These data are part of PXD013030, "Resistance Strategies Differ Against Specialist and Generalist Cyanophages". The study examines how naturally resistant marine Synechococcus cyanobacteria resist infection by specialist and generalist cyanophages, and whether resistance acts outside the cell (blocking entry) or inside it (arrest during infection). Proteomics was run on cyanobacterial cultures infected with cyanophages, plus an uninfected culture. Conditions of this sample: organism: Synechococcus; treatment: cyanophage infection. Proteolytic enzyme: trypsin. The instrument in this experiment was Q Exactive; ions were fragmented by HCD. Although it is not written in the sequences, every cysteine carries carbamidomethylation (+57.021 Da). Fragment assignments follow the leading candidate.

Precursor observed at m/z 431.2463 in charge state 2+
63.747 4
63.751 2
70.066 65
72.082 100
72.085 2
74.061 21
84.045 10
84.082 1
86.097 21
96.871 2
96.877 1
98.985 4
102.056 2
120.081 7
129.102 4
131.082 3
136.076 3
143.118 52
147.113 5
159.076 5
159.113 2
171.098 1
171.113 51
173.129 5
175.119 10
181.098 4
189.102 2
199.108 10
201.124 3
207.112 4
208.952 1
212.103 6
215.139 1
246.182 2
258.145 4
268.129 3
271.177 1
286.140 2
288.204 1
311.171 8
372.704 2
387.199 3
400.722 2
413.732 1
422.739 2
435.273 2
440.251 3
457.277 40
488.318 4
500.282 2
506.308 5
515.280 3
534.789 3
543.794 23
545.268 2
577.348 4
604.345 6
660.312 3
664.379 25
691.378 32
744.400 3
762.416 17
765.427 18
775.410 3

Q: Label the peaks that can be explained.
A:
147.113,y1 +K
246.182,y2 +V
457.277,y4 +PN
604.345,y5 +F
691.378,y6 +S
762.416,y7 +A
171.113,b2 +VA
258.145,b3 +S
129.102,y1-H2O
440.251,y4-NH3
744.400,y7-H2O
372.704,y7-H2O(2+)
387.199,b4-H2O
143.118,a2
131.082,AS-CO internal
159.076,AS internal
212.103,PN internal
311.171,PNV internal
70.066,imm(P)
72.082,imm(V)
84.082,imm(K-NH3)
120.081,imm(F)

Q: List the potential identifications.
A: VASFPNVK (confident, 99%)

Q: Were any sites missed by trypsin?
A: No, none.

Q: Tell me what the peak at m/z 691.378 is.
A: m/z 691.378 is identified as y6, representing the last 6 residues (SFPNVK), charge 1+.

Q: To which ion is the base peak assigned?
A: You are looking at imm(V) at m/z 72.082, which corresponds to the immonium ion of valine.

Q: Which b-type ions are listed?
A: b2 and b3.